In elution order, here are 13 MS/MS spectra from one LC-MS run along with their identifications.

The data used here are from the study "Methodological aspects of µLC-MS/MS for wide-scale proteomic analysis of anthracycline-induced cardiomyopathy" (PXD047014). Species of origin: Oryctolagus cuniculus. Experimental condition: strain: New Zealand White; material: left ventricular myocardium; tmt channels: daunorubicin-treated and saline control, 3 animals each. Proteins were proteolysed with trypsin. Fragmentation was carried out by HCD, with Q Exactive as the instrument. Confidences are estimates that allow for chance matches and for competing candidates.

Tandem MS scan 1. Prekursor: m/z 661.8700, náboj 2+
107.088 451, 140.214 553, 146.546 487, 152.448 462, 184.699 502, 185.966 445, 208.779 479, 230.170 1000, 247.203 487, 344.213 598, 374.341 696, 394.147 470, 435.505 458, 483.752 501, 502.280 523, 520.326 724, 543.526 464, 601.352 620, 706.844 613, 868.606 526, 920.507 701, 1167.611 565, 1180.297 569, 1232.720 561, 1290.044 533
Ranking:
1. [+229.1629]-NASVSDSGK[+229.1629] - 98%
PTMs: a TMT 6/10/11-plex tag on the N-terminus and a TMT 6/10/11-plex tag on K9
Error: +0.8 ppm
Explained intensity: 25%
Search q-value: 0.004
Taxon: Oryctolagus cuniculus
Measured neutral mass: 1321.725 Da
Assignments:
| m/z | ion |
|---|---|
| 230.17 | whole tag |
| 344.21 | b1 |
| 502.28 | b3 |
| 520.33 | y3 |
| 601.35 | b4 |

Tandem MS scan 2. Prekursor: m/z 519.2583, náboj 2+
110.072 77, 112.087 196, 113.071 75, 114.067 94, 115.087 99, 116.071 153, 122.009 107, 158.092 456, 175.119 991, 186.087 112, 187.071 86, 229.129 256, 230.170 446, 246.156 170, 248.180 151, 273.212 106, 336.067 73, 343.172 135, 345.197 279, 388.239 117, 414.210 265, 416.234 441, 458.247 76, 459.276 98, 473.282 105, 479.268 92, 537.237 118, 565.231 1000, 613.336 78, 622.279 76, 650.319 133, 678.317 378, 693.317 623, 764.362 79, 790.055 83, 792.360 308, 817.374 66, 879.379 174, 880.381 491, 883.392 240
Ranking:
1. [+229.1629]-DAC[+45.9877]LNAR - 99%
PTMs: a TMT 6/10/11-plex tag on the N-terminus and methylthio (MMTS) blocking on C3
Error: +2.3 ppm
Explained intensity: 71%
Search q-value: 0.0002
Measured neutral mass: 1036.502 Da
Assignments:
| m/z | ion |
|---|---|
| 112.09 | immonium R-NH3 |
| 158.09 | y1-NH3 |
| 175.12 | y1 |
| 186.09 | internal-NA |
| 229.13 | y2-NH3 |
| 230.17 | whole tag |
| 246.16 | y2 |
| 343.17 | y3-NH3 |
| 345.20 | b1 |
| 388.24 | a2 |
| 416.23 | b2 |
| 473.28 | y4 |
| 537.24 | a3 |
| 565.23 | b3 |
| 622.28 | y5 |
| 650.32 | a4 |
| 678.32 | b4 |
| 693.32 | y6 |
| 764.36 | a5 |
| 792.36 | b5 |

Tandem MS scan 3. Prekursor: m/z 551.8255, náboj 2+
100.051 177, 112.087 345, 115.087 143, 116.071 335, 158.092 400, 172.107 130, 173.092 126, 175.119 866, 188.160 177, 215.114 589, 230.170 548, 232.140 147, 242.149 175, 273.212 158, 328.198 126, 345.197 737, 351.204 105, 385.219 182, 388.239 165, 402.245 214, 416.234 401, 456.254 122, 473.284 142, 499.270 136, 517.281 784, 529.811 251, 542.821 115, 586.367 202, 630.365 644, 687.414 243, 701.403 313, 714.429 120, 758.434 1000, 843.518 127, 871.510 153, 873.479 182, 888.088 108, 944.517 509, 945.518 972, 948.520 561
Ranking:
1. [+229.1629]-DATLAGLGR - 99%
PTMs: a TMT 6/10/11-plex tag on the N-terminus
Error: +1.8 ppm
Explained intensity: 62%
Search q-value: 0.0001
Taxon: Oryctolagus cuniculus
Measured neutral mass: 1101.636 Da
Assignments:
| m/z | ion |
|---|---|
| 112.09 | immonium R-NH3 |
| 158.09 | y1-NH3 |
| 173.09 | internal-AT |
| 175.12 | y1 |
| 215.11 | y2-NH3 |
| 230.17 | whole tag |
| 232.14 | y2 |
| 242.15 | internal-LAG |
| 328.20 | y3-NH3 |
| 345.20 | b1 |
| 385.22 | y4-NH3 |
| 388.24 | a2 |
| 402.25 | y4 |
| 416.23 | b2 |
| 456.25 | y5-NH3 |
| 473.28 | y5 |
| 499.27 | b3-H2O |
| 517.28 | b3 |
| 542.82 | p-H2O++ |
| 586.37 | y6 |
| 630.37 | b4 |
| 687.41 | y7 |
| 701.40 | b5 |
| 843.52 | a7 |
| 871.51 | b7 |

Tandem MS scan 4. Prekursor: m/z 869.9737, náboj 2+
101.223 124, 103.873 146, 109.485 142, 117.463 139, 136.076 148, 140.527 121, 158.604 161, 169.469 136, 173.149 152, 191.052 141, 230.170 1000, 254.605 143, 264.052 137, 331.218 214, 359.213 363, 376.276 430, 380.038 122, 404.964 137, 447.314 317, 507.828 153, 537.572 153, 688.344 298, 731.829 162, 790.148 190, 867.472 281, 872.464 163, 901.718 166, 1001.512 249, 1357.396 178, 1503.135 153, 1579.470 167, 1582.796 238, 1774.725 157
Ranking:
1. [+229.1629]-EGGGASLAEYQAK[+229.1629] - 99%
PTMs: a TMT 6/10/11-plex tag on the N-terminus and a TMT 6/10/11-plex tag on K13
Error: +1.5 ppm
Explained intensity: 50%
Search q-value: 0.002
Measured neutral mass: 1737.933 Da
Assignments:
| m/z | ion |
|---|---|
| 136.08 | immonium Y |
| 230.17 | whole tag |
| 331.22 | a1 |
| 359.21 | b1 |
| 376.28 | y1 |
| 447.31 | y2 |
| 688.34 | b6 |
| 867.47 | y5 |
| 872.46 | b8 |
| 1001.51 | b9 |

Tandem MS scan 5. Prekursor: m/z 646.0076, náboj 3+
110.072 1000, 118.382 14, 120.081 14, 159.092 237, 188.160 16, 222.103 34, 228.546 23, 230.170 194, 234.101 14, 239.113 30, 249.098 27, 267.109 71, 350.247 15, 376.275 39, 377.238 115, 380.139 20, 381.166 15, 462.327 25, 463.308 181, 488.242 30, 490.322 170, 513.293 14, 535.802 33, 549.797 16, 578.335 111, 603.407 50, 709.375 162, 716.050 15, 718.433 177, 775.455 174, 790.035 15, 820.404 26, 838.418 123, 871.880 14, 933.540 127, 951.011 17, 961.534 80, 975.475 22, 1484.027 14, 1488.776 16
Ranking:
1. [+229.1629]-FIIDGWHEMDSK[+229.1629] - 99%
PTMs: a TMT 6/10/11-plex tag on the N-terminus and a TMT 6/10/11-plex tag on K12
Error: +2.2 ppm
Explained intensity: 92%
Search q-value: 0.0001
Taxon: Oryctolagus cuniculus
Measured neutral mass: 1935.001 Da
Assignments:
| m/z | ion |
|---|---|
| 110.07 | immonium H |
| 120.08 | immonium F |
| 159.09 | immonium W |
| 230.17 | whole tag |
| 239.11 | internal-HE-CO |
| 249.10 | internal-HE-H2O |
| 267.11 | internal-HE |
| 376.28 | y1 |
| 377.24 | b1 |
| 381.17 | internal-GWH |
| 462.33 | a2 |
| 463.31 | y2 |
| 488.24 | y6++ |
| 490.32 | b2 |
| 549.80 | b7++ |
| 578.34 | y3 |
| 603.41 | b3 |
| 709.38 | y4 |
| 718.43 | b4 |
| 775.46 | b5 |
| 820.40 | y5-H2O |
| 838.42 | y5 |
| 933.54 | a6 |
| 961.53 | b6 |
| 975.48 | y6 |

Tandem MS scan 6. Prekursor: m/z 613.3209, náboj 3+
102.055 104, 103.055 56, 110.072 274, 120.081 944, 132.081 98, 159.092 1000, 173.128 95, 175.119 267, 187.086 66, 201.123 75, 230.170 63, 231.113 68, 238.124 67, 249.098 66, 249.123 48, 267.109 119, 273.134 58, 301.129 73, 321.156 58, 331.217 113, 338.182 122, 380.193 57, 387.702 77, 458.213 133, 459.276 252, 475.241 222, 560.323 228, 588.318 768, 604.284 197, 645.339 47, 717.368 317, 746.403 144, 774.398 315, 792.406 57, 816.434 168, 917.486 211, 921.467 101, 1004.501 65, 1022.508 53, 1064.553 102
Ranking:
1. [+229.1629]-TQEWFTVLEHYR - 99%
PTMs: a TMT 6/10/11-plex tag on the N-terminus
Error: +2.6 ppm
Explained intensity: 95%
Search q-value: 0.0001
Taxon: Oryctolagus cuniculus
Measured neutral mass: 1836.941 Da
Assignments:
| m/z | ion |
|---|---|
| 102.06 | immonium E |
| 110.07 | immonium H |
| 120.08 | immonium F |
| 159.09 | immonium W |
| 173.13 | internal-TV-CO |
| 175.12 | y1 |
| 201.12 | internal-TV |
| 230.17 | whole tag |
| 231.11 | internal-FT-H2O |
| 238.12 | y3++ |
| 249.10 | internal-EH-H2O |
| 249.12 | internal-FT |
| 267.11 | internal-EH |
| 273.13 | internal-HY-CO |
| 301.13 | internal-HY |
| 321.16 | y2-NH3 |
| 331.22 | b1 |
| 338.18 | y2 |
| 380.19 | internal-LEH |
| 458.21 | y3-NH3 |
| 459.28 | b2 |
| 475.24 | y3 |
| 560.32 | a3 |
| 588.32 | b3 |
| 604.28 | y4 |
| 717.37 | y5 |
| 746.40 | a4 |
| 774.40 | b4 |
| 816.43 | y6 |
| 917.49 | y7 |
| 921.47 | b5 |
| 1004.50 | b6-H2O |
| 1022.51 | b6 |
| 1064.55 | y8 |

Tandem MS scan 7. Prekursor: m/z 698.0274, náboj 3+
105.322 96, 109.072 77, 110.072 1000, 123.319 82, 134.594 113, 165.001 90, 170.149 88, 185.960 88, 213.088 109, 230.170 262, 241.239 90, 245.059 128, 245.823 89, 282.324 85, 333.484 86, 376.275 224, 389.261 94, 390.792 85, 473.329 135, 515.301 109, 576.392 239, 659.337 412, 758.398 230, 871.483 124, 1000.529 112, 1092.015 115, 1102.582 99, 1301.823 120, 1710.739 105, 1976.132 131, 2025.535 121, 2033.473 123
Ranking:
1. [+229.1629]-EWNVLETEC[+45.9877]HSLK[+229.1629] - 99%
PTMs: a TMT 6/10/11-plex tag on the N-terminus, methylthio (MMTS) blocking on C9 and a TMT 6/10/11-plex tag on K13
Error: +3.3 ppm
Explained intensity: 51%
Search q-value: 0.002
Taxon: Oryctolagus cuniculus
Measured neutral mass: 2091.060 Da
Assignments:
| m/z | ion |
|---|---|
| 110.07 | immonium H |
| 230.17 | whole tag |
| 376.28 | y1 |
| 576.39 | y3 |
| 659.34 | b3 |
| 758.40 | b4 |
| 871.48 | b5 |
| 1000.53 | b6 |

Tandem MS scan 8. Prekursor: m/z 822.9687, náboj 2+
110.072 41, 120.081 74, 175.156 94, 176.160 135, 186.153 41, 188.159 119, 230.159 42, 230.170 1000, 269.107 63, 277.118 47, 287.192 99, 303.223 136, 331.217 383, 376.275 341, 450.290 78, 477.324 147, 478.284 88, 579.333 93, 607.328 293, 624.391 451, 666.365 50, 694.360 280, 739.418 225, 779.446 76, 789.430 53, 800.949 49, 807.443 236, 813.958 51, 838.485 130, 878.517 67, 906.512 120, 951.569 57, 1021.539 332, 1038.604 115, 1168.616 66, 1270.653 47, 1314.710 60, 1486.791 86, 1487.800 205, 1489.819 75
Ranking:
1. [+229.1629]-TFESLVDFTK[+229.1629] - 99%
PTMs: a TMT 6/10/11-plex tag on the N-terminus and a TMT 6/10/11-plex tag on K10
Error: +3.2 ppm
Explained intensity: 82%
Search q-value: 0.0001
Taxon: Oryctolagus cuniculus
Measured neutral mass: 1643.923 Da
Assignments:
| m/z | ion |
|---|---|
| 120.08 | immonium F |
| 230.17 | whole tag |
| 277.12 | internal-FE |
| 303.22 | a1 |
| 331.22 | b1 |
| 376.28 | y1 |
| 450.29 | a2 |
| 477.32 | y2 |
| 478.28 | b2 |
| 579.33 | a3 |
| 607.33 | b3 |
| 624.39 | y3 |
| 666.37 | a4 |
| 694.36 | b4 |
| 739.42 | y4 |
| 779.45 | a5 |
| 789.43 | b5-H2O |
| 807.44 | b5 |
| 813.96 | p-H2O++ |
| 838.49 | y5 |
| 878.52 | a6 |
| 906.51 | b6 |
| 951.57 | y6 |
| 1021.54 | b7 |
| 1038.60 | y7 |
| 1168.62 | b8 |
| 1314.71 | y9 |

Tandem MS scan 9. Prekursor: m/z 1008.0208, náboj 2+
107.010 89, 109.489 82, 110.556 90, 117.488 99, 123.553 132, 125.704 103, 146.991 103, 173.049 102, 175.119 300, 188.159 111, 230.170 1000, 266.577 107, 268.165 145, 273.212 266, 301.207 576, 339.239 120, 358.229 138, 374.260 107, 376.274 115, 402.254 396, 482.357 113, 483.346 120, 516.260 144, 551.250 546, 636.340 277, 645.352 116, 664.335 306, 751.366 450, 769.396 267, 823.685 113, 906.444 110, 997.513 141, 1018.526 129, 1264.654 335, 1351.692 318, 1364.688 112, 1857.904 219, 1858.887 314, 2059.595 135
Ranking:
1. [+229.1629]-ATC[+45.9877]ISPGLVETQFAFR - 99%
PTMs: a TMT 6/10/11-plex tag on the N-terminus and methylthio (MMTS) blocking on C3
Error: +2.6 ppm
Explained intensity: 66%
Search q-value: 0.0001
Taxon: Oryctolagus cuniculus
Measured neutral mass: 2014.027 Da
Assignments:
| m/z | ion |
|---|---|
| 175.12 | y1 |
| 230.17 | whole tag |
| 268.17 | internal-PGL |
| 273.21 | a1 |
| 301.21 | b1 |
| 374.26 | a2 |
| 402.25 | b2 |
| 551.25 | b3 |
| 636.34 | a4 |
| 664.34 | b4 |
| 751.37 | b5 |
| 769.40 | y6 |
| 997.51 | y8 |
| 1018.53 | b8 |
| 1264.65 | y11 |
| 1351.69 | y12 |

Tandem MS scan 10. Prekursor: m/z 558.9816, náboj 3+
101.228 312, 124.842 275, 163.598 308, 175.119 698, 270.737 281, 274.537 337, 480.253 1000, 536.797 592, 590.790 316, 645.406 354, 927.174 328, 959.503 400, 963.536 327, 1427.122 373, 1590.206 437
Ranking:
1. [+229.1629]-VRPC[+45.9877]IDLIDSLR - 90%
PTMs: a TMT 6/10/11-plex tag on the N-terminus and methylthio (MMTS) blocking on C4
Error: +4.2 ppm
Explained intensity: 42%
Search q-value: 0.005
Measured neutral mass: 1673.923 Da
Assignments:
| m/z | ion |
|---|---|
| 175.12 | y1 |
| 480.25 | b6++ |
| 536.80 | b7++ |
| 959.50 | b6 |

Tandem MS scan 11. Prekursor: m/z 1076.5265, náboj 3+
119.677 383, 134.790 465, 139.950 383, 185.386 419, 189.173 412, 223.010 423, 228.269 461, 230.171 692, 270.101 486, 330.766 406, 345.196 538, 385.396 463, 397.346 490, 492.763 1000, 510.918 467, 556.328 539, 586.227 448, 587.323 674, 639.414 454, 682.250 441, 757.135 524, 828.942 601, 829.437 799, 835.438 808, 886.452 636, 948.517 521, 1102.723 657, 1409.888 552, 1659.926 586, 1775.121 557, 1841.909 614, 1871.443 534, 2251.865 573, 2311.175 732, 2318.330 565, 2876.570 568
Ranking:
1. [+229.1629]-DLEFTIYDDDDVSPFLEGLEERPQR - 90%
PTMs: a TMT 6/10/11-plex tag on the N-terminus
Error: +2.1 ppm
Explained intensity: 34%
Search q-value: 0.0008
Taxon: Oryctolagus cuniculus
Measured neutral mass: 3226.558 Da
Assignments:
| m/z | ion |
|---|---|
| 230.17 | whole tag |
| 345.20 | b1 |
| 492.76 | y8++ |
| 556.33 | y4 |
| 587.32 | b3 |
| 828.94 | y14++ |
| 829.44 | y14++ isotope |
| 835.44 | b5 |
| 886.45 | y15++ |
| 948.52 | b6 |

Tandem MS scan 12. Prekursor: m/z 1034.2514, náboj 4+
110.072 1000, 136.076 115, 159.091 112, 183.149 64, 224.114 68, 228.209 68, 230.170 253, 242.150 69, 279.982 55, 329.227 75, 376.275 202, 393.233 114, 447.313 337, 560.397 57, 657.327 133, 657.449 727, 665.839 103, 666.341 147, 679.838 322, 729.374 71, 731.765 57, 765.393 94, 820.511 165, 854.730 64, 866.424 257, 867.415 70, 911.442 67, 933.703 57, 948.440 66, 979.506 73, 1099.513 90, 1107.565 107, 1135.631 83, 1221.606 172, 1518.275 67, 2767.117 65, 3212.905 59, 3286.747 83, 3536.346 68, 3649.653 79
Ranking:
1. [+229.1629]-YWASELQNHVAYEC[+45.9877]VQLHGGSGYMWEYPIAK[+229.1629] - 90%
PTMs: a TMT 6/10/11-plex tag on the N-terminus, methylthio (MMTS) blocking on C14 and a TMT 6/10/11-plex tag on K31
Error: +2.1 ppm
Explained intensity: 73%
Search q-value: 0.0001
Taxon: Oryctolagus cuniculus
Measured neutral mass: 4132.976 Da
Assignments:
| m/z | ion |
|---|---|
| 110.07 | immonium H |
| 136.08 | immonium Y |
| 159.09 | immonium W |
| 230.17 | whole tag |
| 242.15 | internal-LQ |
| 329.23 | y4++ |
| 376.28 | y1 |
| 393.23 | b1 |
| 447.31 | y2 |
| 560.40 | y3 |
| 657.45 | y4 |
| 679.84 | b9++ |
| 729.37 | b10++ |
| 820.51 | y5 |
| 866.42 | b5 |
| 979.51 | b6 |
| 1107.57 | b7 |
| 1135.63 | y7 |
| 1221.61 | b8 |

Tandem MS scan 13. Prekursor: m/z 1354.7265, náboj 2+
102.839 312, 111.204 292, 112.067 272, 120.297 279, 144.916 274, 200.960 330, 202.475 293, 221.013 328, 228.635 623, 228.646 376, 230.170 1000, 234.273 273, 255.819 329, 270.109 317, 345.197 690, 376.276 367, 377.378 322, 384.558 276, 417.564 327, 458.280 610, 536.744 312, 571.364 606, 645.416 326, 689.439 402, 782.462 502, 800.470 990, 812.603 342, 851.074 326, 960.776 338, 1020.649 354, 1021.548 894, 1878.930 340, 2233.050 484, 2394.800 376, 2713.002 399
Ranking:
1. [+229.1629]-DLLTQPGDWTLFAPTNDAFK[+229.1629] - 90%
PTMs: a TMT 6/10/11-plex tag on the N-terminus and a TMT 6/10/11-plex tag on K20
Error: +4.5 ppm
Explained intensity: 40%
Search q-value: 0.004
Taxon: Oryctolagus cuniculus
Measured neutral mass: 2707.438 Da
Assignments:
| m/z | ion |
|---|---|
| 230.17 | whole tag |
| 270.11 | internal-PGD |
| 345.20 | b1 |
| 376.28 | y1 |
| 458.28 | b2 |
| 571.36 | b3 |
| 782.46 | b5-H2O |
| 800.47 | b5 |
| 1021.55 | y7 |